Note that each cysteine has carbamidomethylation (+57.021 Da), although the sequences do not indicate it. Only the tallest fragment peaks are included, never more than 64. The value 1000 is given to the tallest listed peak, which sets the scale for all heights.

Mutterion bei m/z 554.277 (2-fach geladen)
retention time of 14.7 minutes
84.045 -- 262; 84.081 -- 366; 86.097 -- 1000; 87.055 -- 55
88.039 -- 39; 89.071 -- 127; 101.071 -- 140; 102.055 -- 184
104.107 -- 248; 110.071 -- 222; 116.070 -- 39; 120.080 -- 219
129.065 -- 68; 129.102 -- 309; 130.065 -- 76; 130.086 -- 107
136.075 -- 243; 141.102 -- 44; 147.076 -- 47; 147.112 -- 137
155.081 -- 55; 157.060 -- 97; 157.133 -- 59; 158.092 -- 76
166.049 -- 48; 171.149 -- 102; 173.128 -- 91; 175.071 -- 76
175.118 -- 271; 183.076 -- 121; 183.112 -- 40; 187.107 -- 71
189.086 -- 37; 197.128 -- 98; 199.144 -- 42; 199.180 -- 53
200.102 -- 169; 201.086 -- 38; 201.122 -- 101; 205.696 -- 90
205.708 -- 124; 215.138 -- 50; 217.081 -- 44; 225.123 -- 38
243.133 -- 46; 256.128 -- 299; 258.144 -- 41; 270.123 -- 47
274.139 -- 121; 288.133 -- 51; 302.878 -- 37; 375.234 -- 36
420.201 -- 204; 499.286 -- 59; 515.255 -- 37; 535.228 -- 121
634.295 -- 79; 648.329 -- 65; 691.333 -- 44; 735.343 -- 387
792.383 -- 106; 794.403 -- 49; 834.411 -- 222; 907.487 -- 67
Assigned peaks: immonium D 88.039 | a2+ 147.076 | b2-H2O+ 157.060 | y1-NH3+ 158.092 | b2+ 175.071 | y1+ 175.118 | b3-H2O+ 256.128 | b3+ 274.139 | y4+ 420.201 | y5+ 535.228 | y6+ 634.295 | y7+ 735.343 | y8+ 834.411
Possible identities:
1. SSVVTVDMGGR (0.99)
Molecular formula: C44H78N14O17S
Theoretical neutral mass: 1106.5390 Da
Explained intensity: 25%
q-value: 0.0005
Source protein: von Willebrand factor A domain-containing protein 8 (Vwa8, Q8CC88)
Location: 1496-1506
Precursor neutral mass: 1106.539 Da

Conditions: Organism: Mus musculus. Conditions of this sample: genotype: wild type; treatment: anti-MCCA antibody pull-down. The proteins underwent trypsin digestion. Run on Q Exactive, fragmented with HCD.